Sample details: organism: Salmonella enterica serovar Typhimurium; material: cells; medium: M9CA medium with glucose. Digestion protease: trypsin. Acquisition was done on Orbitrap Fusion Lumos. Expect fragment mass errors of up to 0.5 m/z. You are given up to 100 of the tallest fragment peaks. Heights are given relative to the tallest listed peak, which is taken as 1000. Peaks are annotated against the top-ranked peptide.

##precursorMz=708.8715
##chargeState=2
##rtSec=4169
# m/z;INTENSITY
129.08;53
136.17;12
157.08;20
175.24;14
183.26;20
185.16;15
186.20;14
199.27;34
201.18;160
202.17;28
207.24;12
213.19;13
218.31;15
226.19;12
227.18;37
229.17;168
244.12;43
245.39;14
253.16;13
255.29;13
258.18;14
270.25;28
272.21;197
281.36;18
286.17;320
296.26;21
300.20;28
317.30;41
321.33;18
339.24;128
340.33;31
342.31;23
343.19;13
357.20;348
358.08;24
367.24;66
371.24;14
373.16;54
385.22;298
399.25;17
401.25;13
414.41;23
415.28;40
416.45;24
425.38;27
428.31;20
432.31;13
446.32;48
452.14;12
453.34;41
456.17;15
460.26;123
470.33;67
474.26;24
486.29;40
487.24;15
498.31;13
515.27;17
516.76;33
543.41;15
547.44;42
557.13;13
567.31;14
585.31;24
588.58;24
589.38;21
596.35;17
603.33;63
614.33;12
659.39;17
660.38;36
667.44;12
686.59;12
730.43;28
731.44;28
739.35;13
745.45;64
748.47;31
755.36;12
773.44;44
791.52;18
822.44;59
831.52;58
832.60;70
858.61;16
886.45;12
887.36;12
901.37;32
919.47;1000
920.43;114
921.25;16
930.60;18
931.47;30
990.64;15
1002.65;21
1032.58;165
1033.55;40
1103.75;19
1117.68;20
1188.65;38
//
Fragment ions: 919.47 y(8) | 357.20 a(4) | 286.17 b(3) | 385.22 b(4) | 229.17 b(2) | 1032.58 y(9) | 201.18 a(2) | 460.26 y(8)^2 | 920.43 y(8) M+1 | 470.33 a(5) | 367.24 b(4)-H2O | 822.44 y(7) | 129.08 y(1)-H2O | 446.32 y(4) | 547.44 y(5) | 317.30 y(3) | 1033.55 y(9) M+1 | 1188.65 y(11) | 748.47 y(6)-NH3 | 300.20 y(3)-NH3
Candidates:
  LDGVIPGW(+31.99)TEGLK, probability 0.90
Elemental formula: C64H101N15O21
Theoretical neutral mass: 1415.7296 Da
Error: -0.8 ppm
Share of listed intensity explained: 60%